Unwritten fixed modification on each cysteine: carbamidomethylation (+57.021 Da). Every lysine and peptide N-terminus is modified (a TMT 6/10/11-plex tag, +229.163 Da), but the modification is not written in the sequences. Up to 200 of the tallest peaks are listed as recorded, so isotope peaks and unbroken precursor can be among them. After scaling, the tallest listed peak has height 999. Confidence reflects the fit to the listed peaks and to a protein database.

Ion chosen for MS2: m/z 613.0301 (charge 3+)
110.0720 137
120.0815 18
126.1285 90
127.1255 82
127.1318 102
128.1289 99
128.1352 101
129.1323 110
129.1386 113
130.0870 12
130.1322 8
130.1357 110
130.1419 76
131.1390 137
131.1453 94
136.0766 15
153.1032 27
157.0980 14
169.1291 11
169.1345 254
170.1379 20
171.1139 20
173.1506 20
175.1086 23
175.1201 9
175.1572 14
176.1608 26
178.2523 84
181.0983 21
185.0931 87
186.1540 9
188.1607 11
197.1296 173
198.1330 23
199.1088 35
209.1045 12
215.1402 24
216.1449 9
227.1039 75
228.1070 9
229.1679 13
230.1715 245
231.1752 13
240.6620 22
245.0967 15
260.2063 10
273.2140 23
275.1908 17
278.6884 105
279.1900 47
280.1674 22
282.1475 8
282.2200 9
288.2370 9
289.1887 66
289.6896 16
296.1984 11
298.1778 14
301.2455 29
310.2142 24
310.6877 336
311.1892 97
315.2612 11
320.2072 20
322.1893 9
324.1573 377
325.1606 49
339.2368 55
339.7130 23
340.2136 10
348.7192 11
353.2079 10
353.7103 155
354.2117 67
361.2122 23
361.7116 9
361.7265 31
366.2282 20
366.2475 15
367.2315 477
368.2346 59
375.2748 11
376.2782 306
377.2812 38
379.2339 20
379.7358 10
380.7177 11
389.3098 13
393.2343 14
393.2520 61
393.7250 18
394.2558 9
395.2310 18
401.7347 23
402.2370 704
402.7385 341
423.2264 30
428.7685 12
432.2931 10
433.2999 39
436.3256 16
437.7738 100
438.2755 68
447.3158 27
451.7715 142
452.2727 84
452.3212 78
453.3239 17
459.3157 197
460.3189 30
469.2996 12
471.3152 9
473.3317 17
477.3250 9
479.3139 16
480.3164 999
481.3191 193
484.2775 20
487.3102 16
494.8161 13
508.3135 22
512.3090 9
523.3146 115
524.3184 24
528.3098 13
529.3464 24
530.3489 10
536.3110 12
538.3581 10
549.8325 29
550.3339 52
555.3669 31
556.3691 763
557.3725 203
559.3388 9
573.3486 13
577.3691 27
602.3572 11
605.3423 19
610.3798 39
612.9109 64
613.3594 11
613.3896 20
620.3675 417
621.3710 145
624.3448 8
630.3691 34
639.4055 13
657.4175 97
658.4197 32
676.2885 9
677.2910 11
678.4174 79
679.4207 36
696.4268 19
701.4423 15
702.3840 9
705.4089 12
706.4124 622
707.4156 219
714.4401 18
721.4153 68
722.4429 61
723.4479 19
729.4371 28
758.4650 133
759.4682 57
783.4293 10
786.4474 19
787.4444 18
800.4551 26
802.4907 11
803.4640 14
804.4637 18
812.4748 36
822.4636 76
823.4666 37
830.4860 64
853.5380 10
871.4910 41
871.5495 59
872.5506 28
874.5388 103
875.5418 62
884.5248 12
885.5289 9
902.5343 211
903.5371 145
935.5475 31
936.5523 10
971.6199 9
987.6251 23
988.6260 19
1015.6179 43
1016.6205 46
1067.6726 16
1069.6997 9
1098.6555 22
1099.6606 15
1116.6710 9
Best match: HLPEPVITTPM[+15.9949]K
Assignment confidence: confident
Formula: C78[13C]8H143N17[15N]2O22S; Calculated mass: 1836.0585 Da; Bonds covered: 11 of 11; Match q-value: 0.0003; Protein: Glycine--tRNA ligase beta subunit (glyS, B8FUJ0); Residues: 268-279; Cleavage: one end was not made by the enzyme
Ions assigned: imm H 110.0720, tag reporter 126.1285, tag reporter 127.1255, tag reporter 127.1318, tag reporter 128.1289, tag reporter 128.1352, tag reporter 129.1323, tag reporter 129.1386, tag reporter 130.1322, tag reporter 130.1357, tag reporter 130.1419, tag reporter 131.1390, tag reporter 131.1453, internal PV-CO 169.1345, internal PV-CO isotope 170.1379, internal TP-CO 171.1139, internal TP-H2O 181.0983, internal PV 197.1296, internal PV isotope 198.1330, internal TP 199.1088, internal IT 215.1402, internal IT isotope 216.1449, internal PE 227.1039, internal PE isotope 228.1070, cleaved tag 230.1715, cleaved tag isotope 231.1752, b2++ 240.6620, internal PM[+15.9949] 245.0967, y3-CH4SO++ 278.6884, y3-CH4SO++ isotope 279.1900, b3++ 289.1887, b3++ isotope 289.6896, internal PVI 310.2142, y3++ 310.6877, y3++ isotope 311.1892, internal PEP 324.1573, internal PEP isotope 325.1606, a1+ 339.2368, b4++ 353.7103, b4++ isotope 354.2117, y4++ 361.2122, y4++ isotope 361.7116, b1+ 367.2315, b1+ isotope 368.2346, y1+ 376.2782, y1+ isotope 377.2812, b5-H2O++ 393.2343, b5++ 402.2370, b5++ isotope 402.7385, internal PEPV 423.2264, b6++ 451.7715, b6++ isotope 452.2727, a2+ 452.3212, a2+ isotope 453.3239, y2-CH4SO+ 459.3157, y2-CH4SO+ isotope 460.3189, b2+ 480.3164, b2+ isotope 481.3191, b7++ 508.3135, internal PVITT 512.3090, y2+ 523.3146, y2+ isotope 524.3184, internal PEPVI 536.3110, b8-H2O++ 549.8325, y3-CH4SO+ 556.3691, y3-CH4SO+ isotope 557.3725, b3+ 577.3691, y3-H2O+ 602.3572, y3+ 620.3675, y3+ isotope 621.3710, y4-CH4SO+ 657.4175, y4-CH4SO+ isotope 658.4197, a4+ 678.4174, a4+ isotope 679.4207, b4+ 706.4124, b4+ isotope 707.4156, y4+ 721.4153, y5-CH4SO+ 758.4650, y5-CH4SO+ isotope 759.4682, b5+ 803.4640, y5+ 822.4636, y5+ isotope 823.4666, y6-CH4SO+ 871.5495, y6-CH4SO+ isotope 872.5506, a6+ 874.5388, a6+ isotope 875.5418, b6-H2O+ 884.5248, b6-H2O+ isotope 885.5289, b6+ 902.5343, b6+ isotope 903.5371, y6+ 935.5475, y6+ isotope 936.5523, a7+ 987.6251, a7+ isotope 988.6260, b7+ 1015.6179, b7+ isotope 1016.6205, y8-CH4SO+ 1067.6726, b8-H2O+ 1098.6555, b8-H2O+ isotope 1099.6606, b8+ 1116.6710

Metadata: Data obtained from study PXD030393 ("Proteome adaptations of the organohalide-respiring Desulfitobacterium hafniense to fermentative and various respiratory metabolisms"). Species: Desulfitobacterium hafniense DCB-2. Sample conditions: strain: DCB-2; material: cells; extract: OFF-Gel peptide fraction; fraction: 09. Protease: trypsin. How were the spectra acquired? On Orbitrap Fusion Lumos, using HCD.